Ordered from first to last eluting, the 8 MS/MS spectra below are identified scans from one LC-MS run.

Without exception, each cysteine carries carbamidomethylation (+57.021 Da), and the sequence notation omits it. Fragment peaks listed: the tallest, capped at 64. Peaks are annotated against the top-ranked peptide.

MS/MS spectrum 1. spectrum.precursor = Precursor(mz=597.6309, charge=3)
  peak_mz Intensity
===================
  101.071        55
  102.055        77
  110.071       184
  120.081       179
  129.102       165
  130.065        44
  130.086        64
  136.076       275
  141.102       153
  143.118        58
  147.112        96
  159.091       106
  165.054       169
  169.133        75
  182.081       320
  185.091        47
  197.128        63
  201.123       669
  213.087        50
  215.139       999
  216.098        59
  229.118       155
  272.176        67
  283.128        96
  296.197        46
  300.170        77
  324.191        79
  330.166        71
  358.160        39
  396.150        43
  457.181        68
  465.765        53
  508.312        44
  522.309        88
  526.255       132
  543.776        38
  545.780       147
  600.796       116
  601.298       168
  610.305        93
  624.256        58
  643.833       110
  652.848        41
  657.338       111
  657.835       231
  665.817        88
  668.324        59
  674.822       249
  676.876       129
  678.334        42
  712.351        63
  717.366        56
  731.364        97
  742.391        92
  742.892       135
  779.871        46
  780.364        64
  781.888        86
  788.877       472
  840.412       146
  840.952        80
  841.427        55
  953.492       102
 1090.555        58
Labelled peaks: 215.139 (y_2 +PV), 330.166 (y_3 +D), 652.848 (y_11++), 717.366 (y_12++ +E), 781.888 (y_13++ +E), 229.118 (b_2 +DI), 358.160 (b_3 +E), 624.256 (b_5 +EH), 657.835 (b_11++), 731.364 (b_12++ +F), 788.877 (b_13++ +D), 197.128 (y_2-H2O), 779.871 (b_13-H2O++), 780.364 (b_13-NH3++), 201.123 (a_2), 185.091 (internal DP-CO), 213.087 (internal DP), 396.150 (internal EEH), 457.181 (internal GHFD), 101.071 (imm(Q)), 102.055 (imm(E)), 110.071 (imm(H)), 120.081 (imm(F))
Proposed peptides:
  DIEEHLQRVGHFDPV [almost certain, 99%]
PTMs: none
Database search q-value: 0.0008
Taxon: Homo sapiens
Observed mass: 1789.871 Da

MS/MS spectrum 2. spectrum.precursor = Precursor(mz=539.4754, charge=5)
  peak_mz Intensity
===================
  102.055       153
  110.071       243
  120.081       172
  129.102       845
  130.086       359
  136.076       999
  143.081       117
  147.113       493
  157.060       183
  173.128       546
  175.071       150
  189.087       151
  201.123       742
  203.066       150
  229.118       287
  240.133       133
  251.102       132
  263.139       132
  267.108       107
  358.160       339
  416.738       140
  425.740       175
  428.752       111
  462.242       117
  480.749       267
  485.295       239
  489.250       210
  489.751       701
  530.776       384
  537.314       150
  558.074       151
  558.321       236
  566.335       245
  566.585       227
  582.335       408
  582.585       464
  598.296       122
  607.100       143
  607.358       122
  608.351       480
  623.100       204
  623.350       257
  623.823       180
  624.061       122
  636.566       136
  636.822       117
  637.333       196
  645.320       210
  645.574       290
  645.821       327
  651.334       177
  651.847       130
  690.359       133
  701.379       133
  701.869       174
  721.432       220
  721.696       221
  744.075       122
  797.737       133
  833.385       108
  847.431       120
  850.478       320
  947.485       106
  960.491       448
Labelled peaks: 147.113 (y_1 +K), 960.491 (y_7), 480.749 (y_7++), 637.333 (y_10++ +EAI), 701.379 (y_11++ +K), 847.431 (y_13++ +YE), 947.485 (y_15++ +TV), 201.123 (b_2 +LS), 129.102 (y_1-H2O), 130.086 (y_1-NH3), 173.128 (a_2), 102.055 (imm(E)), 110.071 (imm(H)), 120.081 (imm(F)), 136.076 (imm(Y))
Proposed peptides:
  LSTVEHMTVYEKEAIPSRFYYK isolated at M+2 [highly likely, 90%]
PTMs: none
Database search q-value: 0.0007
Taxon: Homo sapiens
Observed mass: 2692.341 Da (M+2 peak)

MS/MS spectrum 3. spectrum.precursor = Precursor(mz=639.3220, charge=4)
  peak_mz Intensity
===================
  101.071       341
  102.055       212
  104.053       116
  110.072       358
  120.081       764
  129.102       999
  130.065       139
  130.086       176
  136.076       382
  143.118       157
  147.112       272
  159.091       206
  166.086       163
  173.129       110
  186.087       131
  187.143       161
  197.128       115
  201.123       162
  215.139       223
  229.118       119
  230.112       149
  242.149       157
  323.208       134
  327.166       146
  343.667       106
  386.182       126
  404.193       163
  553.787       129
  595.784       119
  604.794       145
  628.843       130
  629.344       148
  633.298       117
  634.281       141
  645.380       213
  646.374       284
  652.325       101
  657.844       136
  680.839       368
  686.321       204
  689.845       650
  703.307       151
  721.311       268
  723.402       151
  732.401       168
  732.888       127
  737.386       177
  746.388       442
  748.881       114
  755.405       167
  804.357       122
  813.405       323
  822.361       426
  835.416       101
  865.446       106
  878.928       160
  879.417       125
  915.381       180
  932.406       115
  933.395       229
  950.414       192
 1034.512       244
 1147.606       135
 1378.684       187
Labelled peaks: 166.086 (y_1 +F), 404.193 (y_3 +HT), 634.281 (y_5 +TE), 721.311 (y_6 +S), 822.361 (y_7 +T), 950.414 (y_8 +Q), 604.794 (b_11++), 1378.684 (b_13 +IG), 689.845 (b_13++), 746.388 (b_14++ +I), 386.182 (y_3-H2O), 703.307 (y_6-H2O), 804.357 (y_7-H2O), 932.406 (y_8-H2O), 933.395 (y_8-NH3), 327.166 (b_3-H2O), 595.784 (b_11-H2O++), 652.325 (b_12-H2O++), 680.839 (b_13-H2O++), 737.386 (b_14-H2O++), 102.055 (a_1), 230.112 (internal QT), 242.149 (internal IQ), 323.208 (internal KPP), 101.071 (imm(Q)), 110.072 (imm(H)), 120.081 (imm(F))
Proposed peptides:
  ESKPPKPADEEIGIIQTSTEHTF [highly likely, 90%]
PTMs: none
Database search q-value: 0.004
Taxon: Homo sapiens
Observed mass: 2553.259 Da

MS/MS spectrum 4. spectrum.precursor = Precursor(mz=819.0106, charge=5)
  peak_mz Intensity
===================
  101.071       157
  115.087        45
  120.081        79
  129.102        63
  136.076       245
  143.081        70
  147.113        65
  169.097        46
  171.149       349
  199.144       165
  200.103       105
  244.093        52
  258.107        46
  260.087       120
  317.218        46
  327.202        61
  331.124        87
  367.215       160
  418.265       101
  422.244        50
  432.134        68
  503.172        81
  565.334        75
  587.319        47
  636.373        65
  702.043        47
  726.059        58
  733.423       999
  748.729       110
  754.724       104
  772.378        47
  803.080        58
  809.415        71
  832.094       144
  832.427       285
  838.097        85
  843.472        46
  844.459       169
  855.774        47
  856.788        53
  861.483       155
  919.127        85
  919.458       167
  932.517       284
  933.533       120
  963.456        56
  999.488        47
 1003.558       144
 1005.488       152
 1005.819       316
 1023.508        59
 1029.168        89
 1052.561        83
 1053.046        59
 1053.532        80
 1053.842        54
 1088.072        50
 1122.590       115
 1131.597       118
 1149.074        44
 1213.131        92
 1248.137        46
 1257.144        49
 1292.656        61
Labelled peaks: 147.113 (y_1 +K), 317.218 (y_3 +GI), 418.265 (y_4 +T), 565.334 (y_5 +F), 636.373 (y_6 +A), 733.423 (y_7 +P), 367.215 (y_7++), 861.483 (y_8 +Q), 932.517 (y_9 +A), 1003.558 (y_10 +A), 199.144 (b_2 +VV), 327.202 (b_3 +Q), 1052.561 (b_19++), 702.043 (b_19+++), 1088.072 (b_20++ +A), 1131.597 (b_21++ +S), 754.724 (b_21+++), 1213.131 (b_22++ +Y), 838.097 (b_23+++ +S), 919.127 (b_26+++ +AGD), 1005.488 (b_29+++ +SGD), 1029.168 (b_30+++ +A), 129.102 (y_1-H2O), 843.472 (y_8-H2O), 844.459 (y_8-NH3), 422.244 (y_8-H2O++), 1122.590 (b_21-H2O++), 1248.137 (b_23-NH3++), 171.149 (a_2), 115.087 (internal AA-CO), 143.081 (internal AA), 169.097 (internal PA), 200.103 (internal AQ), 244.093 (internal GDA), 258.107 (internal QE), 260.087 (internal SGD), 331.124 (internal ASGD), 587.319 (internal PAFTGI), 101.071 (imm(Q)), 120.081 (imm(F)), 136.076 (imm(Y)), 919.458 (b_26+++ M+1), 1005.819 (b_29+++ M+1)
Proposed peptides:
  VVQETVLVEERRVVHASGDASYSAGDSGDAAAQPAFTGIK isolated at M+3 [highly likely, 90%]
PTMs: none
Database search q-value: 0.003
Taxon: Homo sapiens
Observed mass: 4090.017 Da (M+3 peak)

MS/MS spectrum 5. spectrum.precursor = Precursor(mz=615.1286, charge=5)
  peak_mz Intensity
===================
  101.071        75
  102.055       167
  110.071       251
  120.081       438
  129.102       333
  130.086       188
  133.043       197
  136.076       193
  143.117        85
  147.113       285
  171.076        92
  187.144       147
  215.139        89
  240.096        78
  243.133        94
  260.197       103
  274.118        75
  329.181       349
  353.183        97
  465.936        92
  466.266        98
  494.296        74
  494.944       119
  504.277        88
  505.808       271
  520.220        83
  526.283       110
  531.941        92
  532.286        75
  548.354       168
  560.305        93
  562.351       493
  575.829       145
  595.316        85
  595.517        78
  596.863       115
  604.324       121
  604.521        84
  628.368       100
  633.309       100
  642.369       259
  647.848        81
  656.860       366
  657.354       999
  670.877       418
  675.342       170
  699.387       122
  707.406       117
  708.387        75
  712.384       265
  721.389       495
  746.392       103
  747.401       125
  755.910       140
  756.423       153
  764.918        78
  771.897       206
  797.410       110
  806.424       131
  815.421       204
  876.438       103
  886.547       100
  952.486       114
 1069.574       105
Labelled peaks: 147.113 (y_1 +K), 260.197 (y_2 +L), 187.144 (y_3++ +L), 886.547 (y_8), 656.860 (y_12++), 771.897 (y_14++ +TE), 815.421 (y_15++ +S), 505.808 (b_9++), 562.351 (b_10++ +I), 642.369 (b_11++ +C), 670.877 (b_12++ +G), 721.389 (b_13++ +T), 764.918 (b_14++ +S), 129.102 (y_1-H2O), 130.086 (y_1-NH3), 647.848 (y_12-H2O++), 755.910 (b_14-H2O++), 806.424 (b_15-H2O++), 215.139 (internal TI), 101.071 (imm(Q)), 102.055 (imm(E)), 110.071 (imm(H)), 133.043 (imm(C(cam)))
Proposed peptides:
  LRVGDRIVTICGTSTEGMTHTQAVNLLK isolated at M+1 [highly likely, 90%]
PTMs: only the fixed ones
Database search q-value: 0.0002
Taxon: Homo sapiens
Observed mass: 3070.607 Da (M+1 peak)

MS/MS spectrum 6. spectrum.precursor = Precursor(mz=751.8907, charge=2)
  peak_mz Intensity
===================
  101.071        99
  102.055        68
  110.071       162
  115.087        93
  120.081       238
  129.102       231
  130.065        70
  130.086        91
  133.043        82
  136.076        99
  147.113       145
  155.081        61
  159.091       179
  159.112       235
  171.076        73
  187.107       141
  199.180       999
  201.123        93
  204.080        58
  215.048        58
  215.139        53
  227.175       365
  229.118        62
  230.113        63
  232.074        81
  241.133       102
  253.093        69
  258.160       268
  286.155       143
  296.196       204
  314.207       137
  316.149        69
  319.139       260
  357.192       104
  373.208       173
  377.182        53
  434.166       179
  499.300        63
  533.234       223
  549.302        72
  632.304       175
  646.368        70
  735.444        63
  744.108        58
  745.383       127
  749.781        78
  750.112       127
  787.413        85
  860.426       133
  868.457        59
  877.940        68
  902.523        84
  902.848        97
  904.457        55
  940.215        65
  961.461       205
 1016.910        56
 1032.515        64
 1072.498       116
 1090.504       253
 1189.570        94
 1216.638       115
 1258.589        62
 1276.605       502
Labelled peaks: 319.139 (y_2 +HY), 434.166 (y_3 +D), 533.234 (y_4 +V), 632.304 (y_5 +V), 745.383 (y_6 +I), 961.461 (y_8 +TD), 1090.504 (y_9 +E), 1189.570 (y_10 +V), 1276.605 (y_11 +S), 227.175 (b_2 +LI), 314.207 (b_3 +S), 1072.498 (y_9-H2O), 1258.589 (y_11-H2O), 296.196 (b_3-H2O), 199.180 (a_2), 159.112 (internal SV-CO), 187.107 (internal SV), 201.123 (internal IS), 229.118 (internal VE), 253.093 (internal DH), 316.149 (internal SVE), 102.055 (imm(E)), 110.071 (imm(H)), 136.076 (imm(Y))
Proposed peptides:
  LISVETDIVVDHY [almost certain, 99%]
PTMs: none
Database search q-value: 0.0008
Taxon: Homo sapiens
Observed mass: 1501.767 Da

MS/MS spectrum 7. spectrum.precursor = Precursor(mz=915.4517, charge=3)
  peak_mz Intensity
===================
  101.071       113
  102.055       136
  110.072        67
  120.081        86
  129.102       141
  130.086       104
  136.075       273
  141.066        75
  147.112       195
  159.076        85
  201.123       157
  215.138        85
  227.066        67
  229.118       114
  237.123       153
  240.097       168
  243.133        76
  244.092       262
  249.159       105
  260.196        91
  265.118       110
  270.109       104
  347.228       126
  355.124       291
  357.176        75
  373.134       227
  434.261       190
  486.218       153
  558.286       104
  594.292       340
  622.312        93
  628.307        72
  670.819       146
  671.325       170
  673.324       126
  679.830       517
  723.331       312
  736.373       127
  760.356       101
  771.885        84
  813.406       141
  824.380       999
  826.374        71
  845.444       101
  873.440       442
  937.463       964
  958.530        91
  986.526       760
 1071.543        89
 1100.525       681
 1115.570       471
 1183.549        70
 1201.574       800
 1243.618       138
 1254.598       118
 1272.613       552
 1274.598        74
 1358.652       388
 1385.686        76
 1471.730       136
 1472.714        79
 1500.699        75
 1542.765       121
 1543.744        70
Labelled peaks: 147.112 (y_1 +K), 260.196 (y_2 +L), 347.228 (y_3 +S), 434.261 (y_4 +S), 594.292 (y_5 +C), 723.331 (y_6 +E), 824.380 (y_7 +T), 937.463 (y_8 +I), 1100.525 (y_9 +Y), 1201.574 (y_10 +T), 1272.613 (y_11 +A), 1385.686 (y_12 +L), 159.076 (b_2 +AS), 673.324 (b_6), 760.356 (b_7 +S), 873.440 (b_8 +L), 986.526 (b_9 +L), 1115.570 (b_10 +E), 558.286 (b_10++), 1243.618 (b_11 +Q), 622.312 (b_11++), 1358.652 (b_12 +D), 679.830 (b_12++), 1471.730 (b_13 +L), 736.373 (b_13++), 1542.765 (b_14 +A), 771.885 (b_14++), 129.102 (y_1-H2O), 130.086 (y_1-NH3), 1254.598 (y_11-H2O), 141.066 (b_2-H2O), 270.109 (b_3-H2O), 670.819 (b_12-H2O++), 813.406 (b_15-H2O++), 845.444 (a_8), 958.530 (a_9), 201.123 (internal SL), 215.138 (internal IT), 229.118 (internal DL), 237.123 (internal TY-CO), 243.133 (internal LE), 244.092 (internal QD), 265.118 (internal TY), 355.124 (internal EQD-H2O), 357.176 (internal QDL), 373.134 (internal EQD), 486.218 (internal LEQD), 101.071 (imm(Q)), 102.055 (imm(E)), 136.075 (imm(Y)), 671.325 (b_12-H2O++ M+1)
Proposed peptides:
  ASETQRSLLEQDLATYITECSSLK isolated at M+1 [almost certain, 99%]
PTMs: only the fixed ones
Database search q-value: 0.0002
Taxon: Homo sapiens
Observed mass: 2743.333 Da (M+1 peak)

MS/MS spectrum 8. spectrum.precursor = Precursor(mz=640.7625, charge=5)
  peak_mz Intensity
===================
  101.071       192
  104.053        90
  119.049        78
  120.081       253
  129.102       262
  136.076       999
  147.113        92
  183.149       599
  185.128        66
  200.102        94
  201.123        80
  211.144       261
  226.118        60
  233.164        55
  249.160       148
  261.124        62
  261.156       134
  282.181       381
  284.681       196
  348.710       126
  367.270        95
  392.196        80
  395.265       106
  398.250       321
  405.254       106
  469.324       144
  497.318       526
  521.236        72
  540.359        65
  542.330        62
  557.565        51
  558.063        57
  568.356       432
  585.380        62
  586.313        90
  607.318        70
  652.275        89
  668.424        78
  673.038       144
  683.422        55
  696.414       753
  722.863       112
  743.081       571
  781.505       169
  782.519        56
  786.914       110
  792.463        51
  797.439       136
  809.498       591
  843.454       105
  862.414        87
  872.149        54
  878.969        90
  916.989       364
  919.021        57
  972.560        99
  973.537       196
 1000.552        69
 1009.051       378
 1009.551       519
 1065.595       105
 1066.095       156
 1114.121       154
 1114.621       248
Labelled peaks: 147.113 (y_1 +K), 261.156 (y_2 +N), 392.196 (y_3 +M), 521.236 (y_4 +E), 261.124 (y_4++), 652.275 (y_5 +M), 862.414 (y_7 +PL), 722.863 (y_12++), 786.914 (y_13++ +K), 843.454 (y_14++ +I), 916.989 (y_15++ +F), 973.537 (y_16++ +I), 1009.051 (y_17++ +A), 673.038 (y_17+++), 1065.595 (y_18++ +I), 1114.121 (y_19++ +P), 743.081 (y_19+++), 797.439 (y_20+++ +Y), 398.250 (b_3 +RLQ), 497.318 (b_4 +V), 249.160 (b_4++), 568.356 (b_5 +A), 284.681 (b_5++), 696.414 (b_6 +Q), 348.710 (b_6++), 809.498 (b_7 +L), 405.254 (b_7++), 972.560 (b_8 +Y), 129.102 (y_1-H2O), 792.463 (b_7-NH3), 469.324 (a_4), 540.359 (a_5), 781.505 (a_7), 183.149 (internal PI-CO), 185.128 (internal IA), 200.102 (internal AQ), 201.123 (internal SL), 211.144 (internal PI), 282.181 (internal PIA), 395.265 (internal PIAI), 542.330 (internal PIAIF), 101.071 (imm(Q)), 104.053 (imm(M)), 120.081 (imm(F)), 136.076 (imm(Y)), 1009.551 (y_17++ M+1), 1066.095 (y_18++ M+1), 1114.621 (y_19++ M+1)
Proposed peptides:
  RLQVAQLYPIAIFIKPRSLEPLMEMNK isolated at M+1 [almost certain, 99%]
PTMs: none
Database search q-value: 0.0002
Taxon: Homo sapiens
Observed mass: 3198.776 Da (M+1 peak)

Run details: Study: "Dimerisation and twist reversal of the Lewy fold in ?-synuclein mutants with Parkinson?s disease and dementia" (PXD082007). Species sampled: Homo sapiens. Sample conditions: material: brain; extract: sarkosyl-insoluble fraction; method: label-free LC-MS/MS, Q Exactive Plus. Peptides were produced with trypsin as the protease. Fragmentation used: HCD.